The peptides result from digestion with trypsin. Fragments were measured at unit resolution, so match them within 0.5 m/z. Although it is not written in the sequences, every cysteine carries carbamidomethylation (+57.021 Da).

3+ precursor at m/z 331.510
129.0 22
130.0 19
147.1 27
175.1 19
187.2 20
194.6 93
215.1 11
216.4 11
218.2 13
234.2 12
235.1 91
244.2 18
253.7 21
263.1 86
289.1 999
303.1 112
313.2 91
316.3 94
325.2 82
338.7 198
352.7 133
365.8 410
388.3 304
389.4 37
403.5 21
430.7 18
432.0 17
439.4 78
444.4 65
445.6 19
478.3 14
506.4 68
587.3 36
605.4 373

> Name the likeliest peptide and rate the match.
DFKDVVNR
Assignment confidence: 0.99

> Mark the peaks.
194.6: y3++, 235.1: a2+, 253.7: b4++, 263.1: b2+, 289.1: y2+, 303.1: b5++, 352.7: b6++, 365.8: y6++, 388.3: y3+, 389.4: y3+ isotope, 439.4: y7++, 506.4: b4+, 587.3: b5-H2O+, 605.4: b5+